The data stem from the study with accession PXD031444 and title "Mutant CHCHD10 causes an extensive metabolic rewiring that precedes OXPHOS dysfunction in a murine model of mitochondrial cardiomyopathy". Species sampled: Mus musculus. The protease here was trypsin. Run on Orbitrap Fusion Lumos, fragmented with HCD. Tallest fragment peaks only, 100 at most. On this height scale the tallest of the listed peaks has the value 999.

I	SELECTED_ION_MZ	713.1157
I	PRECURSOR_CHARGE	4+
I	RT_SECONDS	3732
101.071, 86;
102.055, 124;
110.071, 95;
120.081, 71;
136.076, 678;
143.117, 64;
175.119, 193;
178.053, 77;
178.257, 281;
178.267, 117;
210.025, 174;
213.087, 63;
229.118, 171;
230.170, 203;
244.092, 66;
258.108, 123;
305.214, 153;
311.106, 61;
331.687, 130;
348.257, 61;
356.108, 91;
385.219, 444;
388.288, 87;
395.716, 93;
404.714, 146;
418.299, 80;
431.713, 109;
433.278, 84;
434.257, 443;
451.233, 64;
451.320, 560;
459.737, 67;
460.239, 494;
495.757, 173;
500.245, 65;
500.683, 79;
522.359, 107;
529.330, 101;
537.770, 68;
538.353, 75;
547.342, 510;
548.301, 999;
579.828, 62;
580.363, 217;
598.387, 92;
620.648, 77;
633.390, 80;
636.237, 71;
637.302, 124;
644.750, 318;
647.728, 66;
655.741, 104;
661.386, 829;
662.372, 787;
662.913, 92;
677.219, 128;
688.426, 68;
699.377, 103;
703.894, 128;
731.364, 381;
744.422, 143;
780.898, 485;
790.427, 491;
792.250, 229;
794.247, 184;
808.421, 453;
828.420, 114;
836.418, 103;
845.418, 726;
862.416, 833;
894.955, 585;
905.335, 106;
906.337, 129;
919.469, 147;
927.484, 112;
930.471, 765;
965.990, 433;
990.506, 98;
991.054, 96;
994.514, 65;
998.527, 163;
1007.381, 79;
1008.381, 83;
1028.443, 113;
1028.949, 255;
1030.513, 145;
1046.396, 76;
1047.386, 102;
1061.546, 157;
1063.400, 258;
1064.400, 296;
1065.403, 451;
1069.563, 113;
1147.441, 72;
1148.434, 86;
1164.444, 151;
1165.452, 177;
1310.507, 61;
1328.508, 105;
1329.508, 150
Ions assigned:
101.07  imm(Q)
102.06  imm(E)
110.07  imm(H)
175.12  y1+
305.21  tag ion
385.22  y3+
431.71  y7++
434.26  b1+
500.25  y4+
529.33  b2-H2O+
547.34  b2+
620.65  y16+++
637.30  y5+
662.37  b3+
731.36  y12++
780.90  y13++
790.43  b4+
836.42  y14-H2O++
845.42  y14++
862.42  y7+
894.96  y15++
919.47  b5+
930.47  y16++
965.99  y17++
990.51  b6+
994.51  b15++
1030.51  y18++
1061.55  b7+
Candidates:
  (+304.21)-EIDQEAAVEVSQLRDPQHDLD(-18.01)R (confidence 0.85)
Elemental formula: C114[13C]7H194N34[15N]2O43
Intensity explained: 41%
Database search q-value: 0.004
Species: Mus musculus
Observed mass: 2848.434 Da
Order taken from the database: S11-D15, P16-Q17, L20-D21